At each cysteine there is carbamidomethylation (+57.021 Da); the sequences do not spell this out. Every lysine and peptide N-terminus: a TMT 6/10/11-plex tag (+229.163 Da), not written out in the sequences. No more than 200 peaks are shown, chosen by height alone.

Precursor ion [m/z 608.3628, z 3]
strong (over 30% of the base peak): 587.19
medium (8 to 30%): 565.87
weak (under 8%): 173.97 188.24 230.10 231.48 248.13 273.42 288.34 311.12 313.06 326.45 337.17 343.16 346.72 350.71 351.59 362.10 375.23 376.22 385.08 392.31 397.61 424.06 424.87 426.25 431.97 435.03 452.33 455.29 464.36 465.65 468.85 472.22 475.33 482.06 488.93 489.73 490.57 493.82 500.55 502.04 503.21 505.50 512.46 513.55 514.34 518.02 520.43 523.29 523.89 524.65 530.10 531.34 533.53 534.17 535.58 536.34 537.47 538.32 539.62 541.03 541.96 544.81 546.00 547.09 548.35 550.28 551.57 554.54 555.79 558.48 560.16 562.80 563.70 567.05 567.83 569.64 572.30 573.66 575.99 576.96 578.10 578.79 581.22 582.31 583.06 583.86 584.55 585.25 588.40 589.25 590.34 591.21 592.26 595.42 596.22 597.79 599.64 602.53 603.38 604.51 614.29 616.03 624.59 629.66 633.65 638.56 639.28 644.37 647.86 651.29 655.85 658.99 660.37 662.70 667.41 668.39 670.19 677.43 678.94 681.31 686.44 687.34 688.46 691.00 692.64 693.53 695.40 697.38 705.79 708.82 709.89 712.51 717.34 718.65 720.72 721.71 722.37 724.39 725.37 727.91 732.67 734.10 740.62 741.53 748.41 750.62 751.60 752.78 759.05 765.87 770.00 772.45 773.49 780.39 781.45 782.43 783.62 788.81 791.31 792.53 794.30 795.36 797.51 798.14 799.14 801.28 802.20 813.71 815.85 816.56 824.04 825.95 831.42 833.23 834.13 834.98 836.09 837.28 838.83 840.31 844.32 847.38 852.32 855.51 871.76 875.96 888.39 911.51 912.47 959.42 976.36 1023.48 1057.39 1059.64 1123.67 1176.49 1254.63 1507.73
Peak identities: -
Call: LKM(ox)PEM(ox)NIK
Posterior probability: 0.60
Measured neutral mass: 1822.067 Da

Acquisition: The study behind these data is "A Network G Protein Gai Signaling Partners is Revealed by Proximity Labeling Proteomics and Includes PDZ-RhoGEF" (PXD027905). The specimen is from Homo sapiens. The proteins were cleaved with trypsin. The peptide ions were fragmented by CID; the mass spectrometer was Orbitrap Fusion. Expect fragment mass errors of up to 0.5 m/z.